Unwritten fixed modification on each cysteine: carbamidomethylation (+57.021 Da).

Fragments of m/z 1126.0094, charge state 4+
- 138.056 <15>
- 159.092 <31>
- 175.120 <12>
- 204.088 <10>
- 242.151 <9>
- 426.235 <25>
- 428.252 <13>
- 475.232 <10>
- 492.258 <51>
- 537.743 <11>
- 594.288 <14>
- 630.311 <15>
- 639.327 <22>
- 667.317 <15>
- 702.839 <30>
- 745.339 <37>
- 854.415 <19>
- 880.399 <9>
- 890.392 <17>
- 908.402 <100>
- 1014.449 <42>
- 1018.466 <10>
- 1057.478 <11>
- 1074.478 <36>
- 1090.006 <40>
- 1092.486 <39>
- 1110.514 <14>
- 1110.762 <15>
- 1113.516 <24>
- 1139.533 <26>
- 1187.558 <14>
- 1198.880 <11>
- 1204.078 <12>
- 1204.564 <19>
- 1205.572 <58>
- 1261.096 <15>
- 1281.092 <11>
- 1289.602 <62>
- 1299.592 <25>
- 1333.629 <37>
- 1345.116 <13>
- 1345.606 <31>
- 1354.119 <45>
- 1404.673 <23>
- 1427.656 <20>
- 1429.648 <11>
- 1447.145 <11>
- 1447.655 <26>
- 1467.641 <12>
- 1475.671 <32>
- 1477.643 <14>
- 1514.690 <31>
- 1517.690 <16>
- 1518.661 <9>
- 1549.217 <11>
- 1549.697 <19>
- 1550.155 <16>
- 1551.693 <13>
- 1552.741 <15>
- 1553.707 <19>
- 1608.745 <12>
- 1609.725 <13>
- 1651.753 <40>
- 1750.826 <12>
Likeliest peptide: KGELSDDYPSLQAM[+15.9949]GWEGNEVGSFHVHSGAWVCSQFPGYR (almost certain, 99%)
PTMs: oxidation on M14; Molecular formula: C199H282N54O63S2; Calculated mass: 4499.9964 Da; Intensity explained: 81%; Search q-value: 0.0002; Protein match: Beta-crystallin A4 (CRYBA4, P53673); Precursor neutral mass: 4500.008 Da; Order not fixed by the main ion series: K1-L4, S5-D6, P9-S10, G22-H25, G29-A30, S34-Q35, P37-Y39
Fragment matches:
m/z 159.092: Imm-W
m/z 175.120: y1
m/z 242.151: int LQ
m/z 426.235: int PSLQ
m/z 428.252: b4
m/z 475.232: y4-NH3
m/z 492.258: y4
m/z 537.743: b10-H2O²⁺
m/z 594.288: b11-H2O²⁺
m/z 630.311: b6
m/z 639.327: y5
m/z 667.317: b12²⁺
m/z 702.839: b13²⁺
m/z 745.339: b7
m/z 854.415: y7
m/z 890.392: b8-H2O
m/z 908.402: b8
m/z 1014.449: y8
m/z 1074.478: b10-H2O
m/z 1090.006: y19²⁺
m/z 1092.486: b10
m/z 1113.516: y9
m/z 1139.533: y20²⁺
m/z 1187.558: b11-H2O
m/z 1204.078: y21²⁺
m/z 1205.572: b11
m/z 1261.096: y22²⁺
m/z 1281.092: y23-NH3²⁺
m/z 1289.602: y23²⁺
m/z 1299.592: y10
m/z 1333.629: b12
m/z 1345.116: y24-H2O²⁺
m/z 1345.606: y24-NH3²⁺
m/z 1354.119: y24²⁺
m/z 1404.673: b13
m/z 1427.656: y12
m/z 1447.145: y25²⁺
m/z 1447.655: y25²⁺+i
m/z 1475.671: y26²⁺
m/z 1514.690: y13
m/z 1551.693: b14
m/z 1608.745: b15
m/z 1651.753: y14
m/z 1750.826: y15

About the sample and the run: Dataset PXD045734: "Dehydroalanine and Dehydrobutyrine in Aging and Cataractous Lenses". Sampled organism(s): Homo sapiens. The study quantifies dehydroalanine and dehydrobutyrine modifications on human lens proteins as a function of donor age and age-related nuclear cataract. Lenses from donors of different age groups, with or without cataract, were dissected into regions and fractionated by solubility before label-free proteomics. The sample: material: lens fiber cells; extract: urea-insoluble fraction; lens region: outer nucleus. Cleaved with trypsin. Tandem mass spectra were obtained on Q Exactive by means of HCD fragmentation.